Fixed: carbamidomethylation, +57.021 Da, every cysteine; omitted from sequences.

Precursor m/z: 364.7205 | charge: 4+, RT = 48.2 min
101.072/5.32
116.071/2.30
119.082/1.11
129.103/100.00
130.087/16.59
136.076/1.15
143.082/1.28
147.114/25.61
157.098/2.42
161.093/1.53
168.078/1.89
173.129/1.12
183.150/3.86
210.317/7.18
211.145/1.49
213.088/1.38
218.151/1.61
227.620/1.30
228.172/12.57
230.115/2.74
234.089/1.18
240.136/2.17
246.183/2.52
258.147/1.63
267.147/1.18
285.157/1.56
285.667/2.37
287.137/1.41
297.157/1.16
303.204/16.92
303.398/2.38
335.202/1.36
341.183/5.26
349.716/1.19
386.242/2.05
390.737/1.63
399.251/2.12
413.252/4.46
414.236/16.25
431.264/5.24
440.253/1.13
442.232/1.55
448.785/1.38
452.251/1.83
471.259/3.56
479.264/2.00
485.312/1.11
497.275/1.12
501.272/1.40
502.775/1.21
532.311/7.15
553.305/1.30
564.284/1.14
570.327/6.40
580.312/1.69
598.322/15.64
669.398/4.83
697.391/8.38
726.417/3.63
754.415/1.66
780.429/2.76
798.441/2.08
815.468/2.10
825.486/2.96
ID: VKPDKTGVVTQGVK
Est. probability: 99%
Modifications: none; Explained intensity: 75%; Bonds covered: 10 of 13; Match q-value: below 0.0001; Protein match: Electron transfer flavoprotein subunit beta (Etfb, Q8MR58); Protein positions: 21-34; Organism: Drosophila melanogaster; Precursor neutral mass: 1454.853 Da; Residues the ladder does not order: V1-K2, P3-D4, K5-T6
Peak assignments:
101.072/5.32 "imm Q"
116.071/2.30 "unknown"
119.082/1.11 "unknown"
129.103/100.00 "y1-H2O"
130.087/16.59 "y1-NH3"
136.076/1.15 "unknown"
143.082/1.28 "unknown"
147.114/25.61 "y1"
157.098/2.42 "unknown"
161.093/1.53 "unknown"
168.078/1.89 "unknown"
173.129/1.12 "unknown"
183.150/3.86 "unknown"
210.317/7.18 "unknown"
211.145/1.49 "b2-NH3"
213.088/1.38 "unknown"
218.151/1.61 "unknown"
227.620/1.30 "unknown"
228.172/12.57 "b2"
230.115/2.74 "unknown"
234.089/1.18 "unknown"
240.136/2.17 "unknown"
246.183/2.52 "y2"
258.147/1.63 "y5-NH3++"
267.147/1.18 "unknown"
285.157/1.56 "internal-QGV"
285.667/2.37 "unknown"
287.137/1.41 "internal-TQG"
297.157/1.16 "unknown"
303.204/16.92 "y3"
303.398/2.38 "unknown"
335.202/1.36 "b6++"
341.183/5.26 "internal-KPD"
349.716/1.19 "unknown"
386.242/2.05 "internal-KTGV"
390.737/1.63 "unknown"
399.251/2.12 "unknown"
413.252/4.46 "b8++"
414.236/16.25 "y4-NH3"
431.264/5.24 "y4"
440.253/1.13 "b4"
442.232/1.55 "internal-PDKT"
448.785/1.38 "unknown"
452.251/1.83 "unknown"
471.259/3.56 "unknown"
479.264/2.00 "unknown"
485.312/1.11 "unknown"
497.275/1.12 "unknown"
501.272/1.40 "unknown"
502.775/1.21 "unknown"
532.311/7.15 "y5"
553.305/1.30 "unknown"
564.284/1.14 "unknown"
570.327/6.40 "unknown"
580.312/1.69 "unknown"
598.322/15.64 "internal-PDKTGV"
669.398/4.83 "b6"
697.391/8.38 "unknown"
726.417/3.63 "b7"
754.415/1.66 "unknown"
780.429/2.76 "unknown"
798.441/2.08 "unknown"
815.468/2.10 "unknown"
825.486/2.96 "b8"

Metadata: Origin (species): Drosophila melanogaster. Protease: trypsin. Method used for fragmentation: HCD.